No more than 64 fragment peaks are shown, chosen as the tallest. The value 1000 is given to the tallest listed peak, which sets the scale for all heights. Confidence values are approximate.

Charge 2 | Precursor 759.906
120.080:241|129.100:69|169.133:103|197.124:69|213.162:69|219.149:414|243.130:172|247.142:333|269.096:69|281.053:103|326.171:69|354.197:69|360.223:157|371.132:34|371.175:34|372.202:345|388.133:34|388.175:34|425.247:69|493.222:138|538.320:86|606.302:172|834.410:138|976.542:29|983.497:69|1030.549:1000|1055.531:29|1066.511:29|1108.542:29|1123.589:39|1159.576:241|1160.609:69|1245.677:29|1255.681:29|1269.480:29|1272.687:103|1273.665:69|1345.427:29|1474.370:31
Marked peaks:
ion	m/z
imm. F	120.080
y1-H2O	129.100
a2	219.149
internal IE	243.130
b2	247.142
b3	360.223
y4-H2O	388.175
y5	493.222
internal PVEVI	538.320
y6	606.302
y8	834.410
y10	1030.549
y11	1159.576
y12	1272.687
Proposed sequence: FVIEPVEVISSDGK (highly likely)
Cleavages seen: 6 of 13; Protein match: phenylalanine--tRNA ligase (LOC101489993, A0A3Q7XVV9); Position in protein: 283-296; Taxon: Cicer arietinum; Measured neutral mass: 1517.797 Da; Residues the ladder does not order: F1-V2, P5-V6, E7-V8, S10-K14

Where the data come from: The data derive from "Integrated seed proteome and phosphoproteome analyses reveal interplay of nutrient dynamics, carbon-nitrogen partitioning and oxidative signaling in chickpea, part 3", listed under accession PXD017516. This sample is of Cicer arietinum origin. Proteins were subjected to digestion with trypsin. Mass spectrometer used: TripleTOF 6600.